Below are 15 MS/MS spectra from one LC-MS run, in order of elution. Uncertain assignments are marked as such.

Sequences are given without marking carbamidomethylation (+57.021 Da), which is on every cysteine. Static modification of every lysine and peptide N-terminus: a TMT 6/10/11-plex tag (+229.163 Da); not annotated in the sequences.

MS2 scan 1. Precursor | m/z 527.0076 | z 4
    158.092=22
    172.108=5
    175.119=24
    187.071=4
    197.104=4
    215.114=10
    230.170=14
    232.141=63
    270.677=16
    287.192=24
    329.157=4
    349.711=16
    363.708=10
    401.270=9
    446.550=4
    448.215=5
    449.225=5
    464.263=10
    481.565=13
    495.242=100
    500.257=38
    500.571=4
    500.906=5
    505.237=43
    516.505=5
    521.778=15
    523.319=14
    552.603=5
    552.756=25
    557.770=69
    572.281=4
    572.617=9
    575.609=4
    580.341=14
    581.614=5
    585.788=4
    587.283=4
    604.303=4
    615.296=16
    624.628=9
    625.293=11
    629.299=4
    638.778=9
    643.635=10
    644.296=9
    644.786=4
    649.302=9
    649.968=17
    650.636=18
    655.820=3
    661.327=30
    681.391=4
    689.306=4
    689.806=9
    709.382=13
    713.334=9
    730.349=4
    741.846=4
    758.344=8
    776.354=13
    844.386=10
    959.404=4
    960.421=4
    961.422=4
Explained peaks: y1 +R = 175.119, y2 +G = 232.141, y4 +SE = 448.215, y5 +G = 505.237, y6 +V = 604.303, y7 +G = 661.327, y8 +D = 776.354, y10^2 +GR = 495.242, y11^2 +D = 552.756, y13^2 +GD = 638.778, y14^2 +T = 689.306, b1 +G = 287.192, b3^2 +PR = 270.677, b5^2 +GE = 363.708, b8^2 +TGD = 500.257, b9^2 +D = 557.770, b12^3 +GRD = 481.565, b13^3 +G = 500.571, b15^3 +VG = 552.603, b16^3 +S = 581.614, b17^3 +E = 624.628, b18^3 +G = 643.635, y1-NH3 = 158.092, y2-NH3 = 215.114, y6-NH3 = 587.283, y7-NH3 = 644.296, y8-H2O = 758.344, b3-NH3 = 523.319, b4-NH3 = 580.341, b5-NH3 = 709.382, b11-NH3^2 = 655.820, b12-NH3^2 = 713.334, b13-NH3^2 = 741.846, internal GE = 187.071, internal DGR = 329.157, tag ion = 230.170, b13^3 13C = 500.906, y14^2 13C = 689.806
Peptide matches:
#1 GPRGETGDDGRDGVGSEGR at M+2 [99%]
Mods: only the fixed ones | From protein: Collagen alpha-3(VI) chain (COL6A3, P12111)

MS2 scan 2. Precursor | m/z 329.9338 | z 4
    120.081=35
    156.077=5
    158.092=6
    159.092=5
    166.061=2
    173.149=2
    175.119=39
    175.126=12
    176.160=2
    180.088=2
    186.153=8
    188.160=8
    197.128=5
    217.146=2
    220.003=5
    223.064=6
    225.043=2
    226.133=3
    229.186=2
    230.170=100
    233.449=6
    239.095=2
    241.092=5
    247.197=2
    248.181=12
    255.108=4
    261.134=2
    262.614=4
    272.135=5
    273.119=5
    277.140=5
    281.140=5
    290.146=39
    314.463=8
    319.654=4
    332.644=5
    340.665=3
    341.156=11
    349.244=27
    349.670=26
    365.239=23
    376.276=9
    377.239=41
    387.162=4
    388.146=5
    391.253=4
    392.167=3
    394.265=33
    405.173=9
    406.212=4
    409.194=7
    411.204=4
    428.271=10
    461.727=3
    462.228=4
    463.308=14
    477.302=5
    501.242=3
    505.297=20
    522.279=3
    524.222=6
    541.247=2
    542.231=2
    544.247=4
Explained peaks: y1 +R = 175.119, y2 +D = 290.146, y3 +D = 405.173, y4^2 +R = 281.140, y5^2 +H = 349.670, y5^3 = 233.449, y6^2 +I = 406.212, b1 +F = 377.239, b2 +Q = 505.297, y1-NH3 = 158.092, y2-H2O = 272.135, y2-NH3 = 273.119, y3-H2O = 387.162, y3-NH3 = 388.146, y4-NH3 = 544.247, y5-H2O^2 = 340.665, y5-NH3^2 = 341.156, y7-NH3^2 = 461.727, a1 = 349.244, a2 = 477.302, internal HRD = 409.194, internal IHRD = 522.279, internal HRDD = 524.222, imm(F) = 120.081, tag ion = 230.170, y7-NH3^2 13C = 462.228
Peptide matches:
#1 FQIHRDDR at M+1 [99%]
Mods: only the fixed ones | From protein: E3 ubiquitin-protein ligase HUWE1 (HUWE1, Q7Z6Z7)

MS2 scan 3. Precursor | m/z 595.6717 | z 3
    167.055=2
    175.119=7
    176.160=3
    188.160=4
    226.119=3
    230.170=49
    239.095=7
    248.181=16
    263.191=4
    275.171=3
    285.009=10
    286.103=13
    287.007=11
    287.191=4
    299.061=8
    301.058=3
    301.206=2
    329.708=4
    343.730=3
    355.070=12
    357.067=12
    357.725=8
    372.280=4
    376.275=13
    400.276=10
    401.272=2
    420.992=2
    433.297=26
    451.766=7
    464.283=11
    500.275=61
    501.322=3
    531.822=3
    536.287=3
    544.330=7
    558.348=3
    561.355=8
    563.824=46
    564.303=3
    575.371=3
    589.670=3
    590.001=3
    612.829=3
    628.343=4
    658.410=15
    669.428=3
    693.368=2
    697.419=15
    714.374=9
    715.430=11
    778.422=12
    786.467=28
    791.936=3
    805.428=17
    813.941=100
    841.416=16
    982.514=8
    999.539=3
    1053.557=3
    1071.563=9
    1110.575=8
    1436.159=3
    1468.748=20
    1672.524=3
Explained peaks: y1 +K = 376.275, y2 +G = 433.297, y3 +Q = 561.355, y4 +P = 658.410, y4^2 = 329.708, y5 +G = 715.430, y6 +A = 786.467, y9 +P[Oxidation]GD = 1071.563, y9^2 = 536.287, y12^2 +TGR = 693.368, b1 +G = 287.191, b2 +L = 400.276, b3 +T = 501.322, b4 +G = 558.348, b5^2 +R = 357.725, b8 +P[Oxidation]GD = 999.539, b8^2 = 500.275, b10^2 +AG = 564.303, b11^2 +P = 612.829, y3-NH3 = 544.330, b5-NH3 = 697.419, b8-NH3 = 982.514, b9-NH3 = 1053.557, b10-NH3 = 1110.575, a2 = 372.280, prec-H2O^3 = 589.670, prec-NH3^3 = 590.001, internal AGP = 226.119, internal P[Oxidation]GD = 286.103, tag ion = 230.170
Peptide matches:
#1 GLTGRP[Oxidation]GDAGPQGK [70%]

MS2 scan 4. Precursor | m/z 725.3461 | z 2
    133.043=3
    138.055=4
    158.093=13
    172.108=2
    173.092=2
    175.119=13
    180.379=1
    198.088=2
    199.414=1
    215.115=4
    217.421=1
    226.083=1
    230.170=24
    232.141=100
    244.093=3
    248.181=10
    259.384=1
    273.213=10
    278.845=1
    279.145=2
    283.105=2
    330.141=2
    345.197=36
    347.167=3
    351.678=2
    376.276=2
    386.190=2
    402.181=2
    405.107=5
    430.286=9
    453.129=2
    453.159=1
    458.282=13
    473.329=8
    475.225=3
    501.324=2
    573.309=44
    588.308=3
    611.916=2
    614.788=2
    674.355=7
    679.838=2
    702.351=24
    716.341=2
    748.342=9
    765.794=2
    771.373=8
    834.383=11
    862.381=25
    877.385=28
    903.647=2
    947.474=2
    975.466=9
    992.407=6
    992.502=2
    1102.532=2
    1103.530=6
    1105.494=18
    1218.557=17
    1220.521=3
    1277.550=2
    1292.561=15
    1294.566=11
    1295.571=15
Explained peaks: y1 +R = 175.119, y2 +G = 232.141, y3 +N[Deamidated] = 347.167, y4 +Q = 475.225, y5 +L = 588.308, y6 +C = 748.342, y7 +E = 877.385, y8 +D = 992.407, y9 +I = 1105.494, b1 +D = 345.197, b2 +I = 458.282, b3 +D = 573.309, b4 +E = 702.351, b5 +C = 862.381, b6 +L = 975.466, b7 +Q = 1103.530, b8 +N[Deamidated] = 1218.557, y1-NH3 = 158.093, y2-NH3 = 215.115, y3-NH3 = 330.141, a2 = 430.286, a4 = 674.355, a5 = 834.383, a6 = 947.474, prec-H2O^2 = 716.341, internal QN[Deamidated] = 244.093, internal CLQ = 402.181, internal DEC = 405.107, imm(C(cam)) = 133.043, tag ion = 230.170
Peptide matches:
#1 DIDECLQN[Deamidated]GR [99%]
Mods: deamidation on N8 | From protein: Fibrillin-1 (FBN1, P35555)

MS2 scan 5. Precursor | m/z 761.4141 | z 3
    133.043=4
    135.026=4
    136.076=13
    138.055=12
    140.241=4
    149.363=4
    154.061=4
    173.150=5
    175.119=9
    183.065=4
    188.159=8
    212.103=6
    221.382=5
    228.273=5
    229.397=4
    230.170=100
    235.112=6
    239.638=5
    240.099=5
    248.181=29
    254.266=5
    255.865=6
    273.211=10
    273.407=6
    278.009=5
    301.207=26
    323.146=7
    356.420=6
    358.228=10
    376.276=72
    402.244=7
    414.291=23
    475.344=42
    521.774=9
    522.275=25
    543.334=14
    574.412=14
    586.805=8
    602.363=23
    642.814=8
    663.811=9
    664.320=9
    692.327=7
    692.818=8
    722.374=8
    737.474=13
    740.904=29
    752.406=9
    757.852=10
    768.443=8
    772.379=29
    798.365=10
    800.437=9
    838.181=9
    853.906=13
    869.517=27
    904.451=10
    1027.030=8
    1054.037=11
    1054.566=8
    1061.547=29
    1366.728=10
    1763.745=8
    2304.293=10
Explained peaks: y1 +K = 376.276, y2 +V = 475.344, y3 +V = 574.412, y4 +Y = 737.474, y11^2 = 740.904, b1 +A = 301.207, b2 +L = 414.291, b3 +E = 543.334, b5 +QE = 800.437, b8^2 +TRD = 586.805, b12^2 = 772.379, b13^2 +Y = 853.906, a1 = 273.211, imm(Y) = 136.076, tag ion = 230.170
Peptide matches:
#1 ALEQETRDGGQEYVVK at M+2 [99%]
Mods: only the fixed ones | From protein: Periplakin (PPL, O60437)

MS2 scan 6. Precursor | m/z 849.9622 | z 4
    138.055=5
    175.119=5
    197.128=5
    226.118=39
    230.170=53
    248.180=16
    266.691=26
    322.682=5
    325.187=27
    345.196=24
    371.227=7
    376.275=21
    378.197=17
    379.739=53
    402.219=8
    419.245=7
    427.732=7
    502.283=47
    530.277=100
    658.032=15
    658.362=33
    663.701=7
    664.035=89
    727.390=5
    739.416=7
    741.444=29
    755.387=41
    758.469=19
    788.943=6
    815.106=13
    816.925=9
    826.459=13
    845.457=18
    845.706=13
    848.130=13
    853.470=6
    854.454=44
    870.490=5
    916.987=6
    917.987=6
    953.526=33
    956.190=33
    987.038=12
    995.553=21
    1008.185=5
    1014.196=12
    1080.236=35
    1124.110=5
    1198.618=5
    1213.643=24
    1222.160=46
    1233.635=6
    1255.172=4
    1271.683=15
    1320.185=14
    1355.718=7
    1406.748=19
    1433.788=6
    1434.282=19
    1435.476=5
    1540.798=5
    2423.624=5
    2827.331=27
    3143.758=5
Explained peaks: y1 +K = 376.275, y2^2 +R = 266.691, y4 +PE = 758.469, y4^2 = 379.739, y10^2 = 739.416, y11^2 +V = 788.943, y12^2 +E = 853.470, y14^2 +QR = 995.553, y14^3 = 664.035, y17^2 +AAD = 1124.110, y19^2 +PV = 1222.160, y19^3 = 815.106, y20^2 +V = 1271.683, y20^3 = 848.130, y23^2 +PQV = 1433.788, y23^3 = 956.190, b1 +D = 345.196, b2 +G = 402.219, b3 +Q = 530.277, b5 +PQ = 755.387, b6 +V = 854.454, b7 +V = 953.526, b12 = 1406.748, b20^2 = 1198.618, b21^2 +L = 1255.172, y4-NH3 = 741.444, y4-NH3^2 = 371.227, y5-NH3 = 870.490, y14-NH3^2 = 987.038, y19-NH3^2 = 1213.643, a3 = 502.283, a5 = 727.390, a6 = 826.459, prec-NH3^4 = 845.457, internal VP = 197.128, internal QP = 226.118, internal PQV = 325.187, tag ion = 230.170, prec-NH3^4 13C = 845.706, y23^2 13C = 1434.282
Peptide matches:
#1 DGQPQVVPVAADQREVTVYNLEPERK at M+1 [99%]
Mods: only the fixed ones | From protein: Tenascin-X (TNXB, P22105)

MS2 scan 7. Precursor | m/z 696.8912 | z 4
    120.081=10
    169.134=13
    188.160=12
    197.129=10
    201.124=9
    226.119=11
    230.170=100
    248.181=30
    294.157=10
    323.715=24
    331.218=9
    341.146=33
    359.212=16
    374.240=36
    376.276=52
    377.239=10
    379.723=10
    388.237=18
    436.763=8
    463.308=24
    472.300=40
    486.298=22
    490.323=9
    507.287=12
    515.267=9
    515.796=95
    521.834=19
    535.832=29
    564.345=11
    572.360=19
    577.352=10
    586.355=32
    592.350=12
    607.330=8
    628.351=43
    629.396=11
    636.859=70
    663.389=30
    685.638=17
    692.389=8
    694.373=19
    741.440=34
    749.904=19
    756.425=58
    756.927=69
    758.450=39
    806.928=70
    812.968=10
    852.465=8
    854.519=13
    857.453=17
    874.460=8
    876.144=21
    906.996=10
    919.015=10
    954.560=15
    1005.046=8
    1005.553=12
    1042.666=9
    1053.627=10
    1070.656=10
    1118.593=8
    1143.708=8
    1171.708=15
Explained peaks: y1 +K = 376.276, y2 +S = 463.308, y3 +E = 592.350, y4 +A = 663.389, y8^2 = 515.796, y10^2 +LE = 636.859, y11^2 +D = 694.373, y13^2 +PQ = 806.928, y14^2 +T = 857.453, y17^2 +PVV = 1005.046, b1 +F = 377.239, b2 +L = 490.323, b3^2 +R = 323.715, b4^2 +E = 388.237, b5^2 +P = 436.763, b6^2 +V = 486.298, b7 +V = 1070.656, b7^2 = 535.832, b8 +T = 1171.708, b8^2 = 586.355, b11^2 +PQD = 756.425, b12^2 +L = 812.968, y8-NH3^2 = 507.287, y10-NH3^2 = 628.351, b3-NH3 = 629.396, b4-NH3^2 = 379.723, b6-NH3 = 954.560, b7-NH3 = 1053.627, b8-H2O^2 = 577.352, a7 = 1042.666, a8 = 1143.708, prec-NH3^4 = 692.389, internal PV-CO = 169.134, internal PV = 197.129, internal VT = 201.124, internal PQ = 226.119, internal PQD = 341.146, imm(F) = 120.081, tag ion = 230.170, b11^2 13C = 756.927, y17^2 13C = 1005.553
Peptide matches:
#1 FLREPVVTPQDLEGPGRAESK at M+1 [99%]
Mods: only the fixed ones | From protein: Microtubule-associated protein 1S (MAP1S, Q66K74)

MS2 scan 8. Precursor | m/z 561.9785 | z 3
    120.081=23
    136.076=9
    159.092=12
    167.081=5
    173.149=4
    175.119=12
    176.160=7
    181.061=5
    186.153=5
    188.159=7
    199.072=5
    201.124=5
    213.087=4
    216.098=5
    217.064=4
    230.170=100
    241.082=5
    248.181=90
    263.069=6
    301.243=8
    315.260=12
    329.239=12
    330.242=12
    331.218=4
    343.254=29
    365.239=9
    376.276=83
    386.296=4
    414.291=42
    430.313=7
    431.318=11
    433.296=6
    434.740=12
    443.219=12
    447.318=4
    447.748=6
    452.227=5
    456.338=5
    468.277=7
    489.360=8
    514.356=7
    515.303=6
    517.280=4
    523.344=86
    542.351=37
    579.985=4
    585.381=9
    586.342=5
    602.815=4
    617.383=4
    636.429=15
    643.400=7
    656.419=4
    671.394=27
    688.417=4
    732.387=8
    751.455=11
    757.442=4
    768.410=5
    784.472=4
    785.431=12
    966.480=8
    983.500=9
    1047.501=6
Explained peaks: y1 +K = 376.276, y2 +F = 523.344, y3 +L = 636.429, y4 +D = 751.455, b1 +L = 343.254, b2 +A = 414.291, b3 +Q = 542.351, b4 +E = 671.394, b5 +N = 785.431, b7 +M[Oxidation]D = 1047.501, b5-NH3 = 768.410, b7-CH4SO = 983.500, a1 = 315.260, a2 = 386.296, a3 = 514.356, a4 = 643.400, a5 = 757.442, internal M[Oxidation]D = 263.069, imm(F) = 120.081, tag ion = 230.170
Peptide matches:
#1 LAQENM[Oxidation]DLFK at M+1 [99%]
Mods: oxidation on M6 | From protein: Catenin alpha-1 (CTNNA1, P35221)

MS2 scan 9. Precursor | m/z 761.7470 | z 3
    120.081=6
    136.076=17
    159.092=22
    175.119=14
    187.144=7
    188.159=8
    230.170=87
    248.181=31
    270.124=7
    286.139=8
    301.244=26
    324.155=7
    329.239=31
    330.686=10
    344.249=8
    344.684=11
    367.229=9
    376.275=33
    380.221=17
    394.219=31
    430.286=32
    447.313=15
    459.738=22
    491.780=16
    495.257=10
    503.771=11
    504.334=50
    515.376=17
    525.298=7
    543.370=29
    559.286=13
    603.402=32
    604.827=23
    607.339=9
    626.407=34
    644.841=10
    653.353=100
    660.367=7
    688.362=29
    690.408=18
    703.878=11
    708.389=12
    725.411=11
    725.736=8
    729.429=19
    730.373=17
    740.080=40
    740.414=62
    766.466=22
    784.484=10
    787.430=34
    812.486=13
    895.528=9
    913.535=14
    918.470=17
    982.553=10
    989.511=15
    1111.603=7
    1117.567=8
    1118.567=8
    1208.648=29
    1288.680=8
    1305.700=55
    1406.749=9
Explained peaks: y1 +K = 376.275, y2 +A = 447.313, y3 +G = 504.334, y4 +V = 603.402, y5 +Y = 766.466, b1 +H = 367.229, b3 +TG = 525.298, b4 +Y = 688.362, b4^2 = 344.684, b5 +V = 787.430, b5^2 = 394.219, b6 +M = 918.470, b6^2 = 459.738, b7 +A = 989.511, b7^2 = 495.257, b8 +Q = 1117.567, b8^2 = 559.286, y2-NH3 = 430.286, a4 = 660.367, internal IDG = 286.139, imm(Y) = 136.076, tag ion = 230.170, b8 13C = 1118.567
Peptide matches:
#1 HTGYVMAQIDGLYVGAK at M+2 [80%]
#2 HTGYVMAQ[Deamidated]IDGLYVGAK at M+1 [5%]
A deamidated peptide is hard to tell from a heavier isotope of the unmodified one.
From protein: Phospholipase B-like 1 (PLBD1, Q6P4A8)

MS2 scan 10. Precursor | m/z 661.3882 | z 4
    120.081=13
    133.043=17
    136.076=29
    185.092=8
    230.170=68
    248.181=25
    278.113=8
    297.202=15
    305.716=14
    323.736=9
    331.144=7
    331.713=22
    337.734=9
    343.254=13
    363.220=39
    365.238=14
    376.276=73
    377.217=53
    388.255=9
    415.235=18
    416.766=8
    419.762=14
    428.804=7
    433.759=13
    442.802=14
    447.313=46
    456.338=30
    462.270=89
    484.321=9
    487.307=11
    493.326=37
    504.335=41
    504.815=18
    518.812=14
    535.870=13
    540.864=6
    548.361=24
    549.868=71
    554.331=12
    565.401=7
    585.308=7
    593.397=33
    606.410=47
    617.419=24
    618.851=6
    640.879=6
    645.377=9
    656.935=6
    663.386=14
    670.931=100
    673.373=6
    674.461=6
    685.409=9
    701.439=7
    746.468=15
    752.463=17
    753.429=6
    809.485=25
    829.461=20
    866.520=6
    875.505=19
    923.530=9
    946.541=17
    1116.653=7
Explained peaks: y1 +K = 376.276, y2 +A = 447.313, y3 +T = 548.361, y4 +D = 663.386, b2 +SK = 674.461, b2^2 = 337.734, b4^2 +PL = 442.802, b5^2 +T = 493.326, b6^2 +L = 549.868, b7^2 +L = 606.410, b8^2 +E = 670.931, b9^2 +Y = 752.463, b10^2 +N = 809.485, y4-H2O = 645.377, b5-H2O^2 = 484.321, b6-H2O^2 = 540.864, imm(Y) = 136.076, tag ion = 230.170
Peptide matches:
#1 SKPLTLLEYNLTM[Oxidation]DTAK at M+1 [90%]
Mods: oxidation on M13 | From protein: WD repeat-containing protein 7 (WDR7, Q9Y4E6)

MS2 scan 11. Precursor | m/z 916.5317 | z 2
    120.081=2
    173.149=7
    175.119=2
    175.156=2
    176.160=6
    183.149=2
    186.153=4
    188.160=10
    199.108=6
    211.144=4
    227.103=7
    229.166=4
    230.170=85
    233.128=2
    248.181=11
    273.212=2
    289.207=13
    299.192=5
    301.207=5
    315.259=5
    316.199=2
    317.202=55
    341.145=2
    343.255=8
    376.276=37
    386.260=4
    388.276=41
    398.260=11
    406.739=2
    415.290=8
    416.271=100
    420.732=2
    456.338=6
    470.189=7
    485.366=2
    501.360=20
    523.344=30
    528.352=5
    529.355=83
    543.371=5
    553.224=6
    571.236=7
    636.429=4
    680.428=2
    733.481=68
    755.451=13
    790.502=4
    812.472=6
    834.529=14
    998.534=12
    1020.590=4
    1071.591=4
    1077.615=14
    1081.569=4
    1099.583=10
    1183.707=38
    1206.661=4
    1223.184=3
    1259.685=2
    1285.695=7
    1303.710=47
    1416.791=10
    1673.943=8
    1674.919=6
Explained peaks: y1 +K = 376.276, y2 +F = 523.344, y3 +L = 636.429, y4 +P = 733.481, y5 +T = 834.529, y7 +GE = 1020.590, y8 +G = 1077.615, y9 +E = 1206.661, y10 +P = 1303.710, y11 +L = 1416.791, b1 +S = 317.202, b2 +V = 416.271, b3 +L = 529.355, b5 +PE = 755.451, b6 +G = 812.472, b8 +GE = 998.534, b9 +T = 1099.583, y10-H2O = 1285.695, b2-H2O = 398.260, b9-H2O = 1081.569, a1 = 289.207, a2 = 388.276, a3 = 501.360, a9 = 1071.591, internal LP-CO = 183.149, internal TP = 199.108, internal LP = 211.144, internal PE = 227.103, internal PEGG = 341.145, internal PEGGE = 470.189, internal PEGGET = 571.236, imm(F) = 120.081, tag ion = 230.170
Peptide matches:
#1 SVLPEGGETPLFK [99%]
Mods: only the fixed ones

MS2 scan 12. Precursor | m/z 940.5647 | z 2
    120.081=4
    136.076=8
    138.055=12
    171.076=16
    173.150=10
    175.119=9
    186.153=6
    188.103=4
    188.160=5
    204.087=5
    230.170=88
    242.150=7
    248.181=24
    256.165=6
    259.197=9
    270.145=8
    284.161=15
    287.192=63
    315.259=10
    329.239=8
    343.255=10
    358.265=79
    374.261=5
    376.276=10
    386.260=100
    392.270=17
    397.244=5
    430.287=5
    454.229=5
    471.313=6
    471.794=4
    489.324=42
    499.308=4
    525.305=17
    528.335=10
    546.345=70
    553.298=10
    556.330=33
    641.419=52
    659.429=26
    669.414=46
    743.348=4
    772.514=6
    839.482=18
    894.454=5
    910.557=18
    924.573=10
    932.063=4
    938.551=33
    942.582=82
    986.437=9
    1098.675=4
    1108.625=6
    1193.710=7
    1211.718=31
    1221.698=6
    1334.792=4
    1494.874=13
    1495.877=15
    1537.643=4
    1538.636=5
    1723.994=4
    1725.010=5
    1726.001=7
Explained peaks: y1 +K = 376.276, y2 +P[Oxidation] = 489.324, y3 +G = 546.345, y4 +L = 659.429, y5 +L = 772.514, y7 +P[Oxidation]G = 942.582, y7^2 = 471.794, y9 +GV = 1098.675, y10 +P[Oxidation] = 1211.718, y13 +P[Oxidation]GL = 1494.874, b1 +G = 287.192, b2 +V = 386.260, b3 +P[Oxidation] = 499.308, b4 +G = 556.330, b5 +L = 669.414, b7 +P[Oxidation]G = 839.482, b8 +V = 938.551, b10 +P[Oxidation]G = 1108.625, b11 +L = 1221.698, b12 +L = 1334.792, y3-H2O = 528.335, y4-H2O = 641.419, a1 = 259.197, a2 = 358.265, a3 = 471.313, a8 = 910.557, a11 = 1193.710, internal P[Oxidation]G = 171.076, internal VP[Oxidation]G = 270.145, internal P[Oxidation]GL = 284.161, internal P[Oxidation]GLL = 397.244, internal P[Oxidation]GLP[Oxidation]G = 454.229, internal P[Oxidation]GLP[Oxidation]GV = 553.298, tag ion = 230.170, y13 13C = 1495.877
Peptide matches:
#1 GVP[Oxidation]GLP[Oxidation]GVP[Oxidation]GLLGP[Oxidation]K [75%]

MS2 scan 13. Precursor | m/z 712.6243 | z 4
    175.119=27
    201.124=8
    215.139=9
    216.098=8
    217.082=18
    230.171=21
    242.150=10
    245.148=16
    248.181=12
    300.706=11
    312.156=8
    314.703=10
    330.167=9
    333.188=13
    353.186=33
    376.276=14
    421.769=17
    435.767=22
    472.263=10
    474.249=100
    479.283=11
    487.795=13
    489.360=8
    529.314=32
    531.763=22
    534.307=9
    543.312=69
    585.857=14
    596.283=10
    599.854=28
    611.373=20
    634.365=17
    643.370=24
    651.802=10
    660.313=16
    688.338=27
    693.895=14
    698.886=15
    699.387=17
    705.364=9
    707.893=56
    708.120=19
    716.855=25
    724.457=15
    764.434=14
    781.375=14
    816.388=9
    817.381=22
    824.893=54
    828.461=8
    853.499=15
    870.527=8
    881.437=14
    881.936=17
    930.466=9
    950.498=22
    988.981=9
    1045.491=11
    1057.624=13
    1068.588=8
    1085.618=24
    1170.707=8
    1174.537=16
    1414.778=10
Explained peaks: y1 +R = 175.119, y3 +AS = 333.188, y4^2 +R = 245.148, y6 +SE = 705.364, y6^2 = 353.186, y8^2 +LE = 474.249, y9^2 +D = 531.763, y10^2 +E = 596.283, y11^2 +Q = 660.313, y12^2 +L = 716.855, y13^2 +E = 781.375, y14^2 +S = 824.893, y15^2 +I = 881.437, y17^2 +SQ = 988.981, b3^2 +IRE = 314.703, b5 +LE = 870.527, b5^2 = 435.767, b6^2 +S = 479.283, b7 +Q = 1085.618, b7^2 = 543.312, b8^2 +I = 599.854, b9^2 +S = 643.370, b10 +E = 1414.778, b10^2 = 707.893, b11^2 +L = 764.434, b12^2 +Q = 828.461, b14^2 +ED = 950.498, y4-NH3 = 472.263, y6-NH3 = 688.338, y7-NH3 = 817.381, y8-NH3 = 930.466, y9-NH3 = 1045.491, y10-NH3 = 1174.537, y11-NH3^2 = 651.802, b3-NH3 = 611.373, b4-NH3 = 724.457, b5-NH3 = 853.499, b7-NH3 = 1068.588, b7-H2O^2 = 534.307, b9-H2O^2 = 634.365, b10-H2O^2 = 698.886, a7 = 1057.624, prec-NH3^4 = 708.120, internal IS = 201.124, internal SQ = 216.098, internal ES = 217.082, internal QI = 242.150, internal LES-H2O = 312.156, internal LES = 330.167, tag ion = 230.171, b10-H2O^2 13C = 699.387, y15^2 13C = 881.936
Peptide matches:
#1 IRELESQISELQEDLESERASR at M+1 [99%]
Mods: only the fixed ones | From protein: Myosin-9 (MYH9, P35579)

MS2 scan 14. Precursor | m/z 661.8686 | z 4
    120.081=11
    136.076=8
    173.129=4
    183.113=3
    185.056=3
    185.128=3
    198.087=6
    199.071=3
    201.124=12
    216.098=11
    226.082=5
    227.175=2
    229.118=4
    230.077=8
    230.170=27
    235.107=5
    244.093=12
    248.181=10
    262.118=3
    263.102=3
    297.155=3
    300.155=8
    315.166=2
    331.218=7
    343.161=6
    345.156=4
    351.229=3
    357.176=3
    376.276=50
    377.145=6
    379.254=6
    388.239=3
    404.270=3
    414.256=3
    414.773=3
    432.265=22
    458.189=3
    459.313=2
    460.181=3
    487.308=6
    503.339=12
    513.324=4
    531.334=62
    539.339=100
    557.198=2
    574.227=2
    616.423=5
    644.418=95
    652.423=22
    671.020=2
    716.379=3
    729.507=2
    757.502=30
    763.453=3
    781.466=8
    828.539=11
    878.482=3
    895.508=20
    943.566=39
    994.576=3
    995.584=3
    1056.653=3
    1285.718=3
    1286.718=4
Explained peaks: y1 +K = 376.276, y2 +Y = 539.339, y3 +I = 652.423, y4 +E = 781.466, y5 +N = 895.508, y6 +V = 994.576, b1 +T = 331.218, b2 +T = 432.265, b3 +V = 531.334, b4 +L = 644.418, b5 +L = 757.502, b6 +A = 828.539, b7 +D = 943.566, b8 +I = 1056.653, b10 +ND = 1285.718, y4-H2O = 763.453, y5-NH3 = 878.482, b2-H2O = 414.256, b3-H2O = 513.324, a2 = 404.270, a3 = 503.339, a4 = 616.423, a5 = 729.507, internal TV-CO = 173.129, internal TV-H2O = 183.113, internal LA = 185.128, internal NT-H2O = 198.087, internal TV = 201.124, internal NT = 216.098, internal NE-H2O = 226.082, internal LL = 227.175, internal DI = 229.118, internal ND = 230.077, internal DF-CO = 235.107, internal NE = 244.093, internal FN = 262.118, internal DF = 263.102, internal NTV-H2O = 297.155, internal LAD = 300.155, internal NTV = 315.166, internal DIN = 343.161, internal NEI = 357.176, internal NDF = 377.145, internal DIND = 458.189, imm(F) = 120.081, imm(Y) = 136.076, tag ion = 230.170, y6 13C = 995.584, b10 13C = 1286.718
Peptide matches:
#1 TTVLLADINDFNTVNEIYK at M+3 [95%]
Mods: only the fixed ones | From protein: 2-iminobutanoate/2-iminopropanoate deaminase (RIDA, P52758)

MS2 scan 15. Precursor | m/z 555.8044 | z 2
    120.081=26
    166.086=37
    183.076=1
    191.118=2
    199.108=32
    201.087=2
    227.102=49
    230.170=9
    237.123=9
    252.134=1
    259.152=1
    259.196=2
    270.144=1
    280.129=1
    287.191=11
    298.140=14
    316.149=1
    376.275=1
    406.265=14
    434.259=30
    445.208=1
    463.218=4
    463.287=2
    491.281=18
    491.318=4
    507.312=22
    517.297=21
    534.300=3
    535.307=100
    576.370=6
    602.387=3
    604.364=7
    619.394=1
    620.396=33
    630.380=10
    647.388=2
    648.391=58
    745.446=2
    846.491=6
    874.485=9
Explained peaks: y1 +F = 166.086, y2 +A = 237.123, y4 +PE = 463.218, b1 +G = 287.191, b2 +F = 434.259, b3 +T = 535.307, b4 +I = 648.391, b5 +P = 745.446, b6 +E = 874.485, y4-H2O = 445.208, b3-H2O = 517.297, b4-H2O = 630.380, a1 = 259.196, a2 = 406.265, a3 = 507.312, a4 = 620.396, a6 = 846.491, internal EA-H2O = 183.076, internal PE-CO = 199.108, internal EA = 201.087, internal PE = 227.102, internal PEA-H2O = 280.129, internal PEA = 298.140, imm(F) = 120.081, tag ion = 230.170
Peptide matches:
#1 GFTIPEAF [99%]
Mods: only the fixed ones | From protein: Chloride intracellular channel protein 1 (CLIC1, O00299)

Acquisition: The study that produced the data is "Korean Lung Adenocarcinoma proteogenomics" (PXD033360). Taxonomy: Homo sapiens. Sample conditions: material: lung tissue; clinical group: never-smoker lung adenocarcinoma without EGFR or ALK alteration; extract: tryptic peptides, high-pH reversed-phase fraction, global proteome; fraction: 23. The digest was prepared with trypsin. These are HCD spectra acquired on Q Exactive.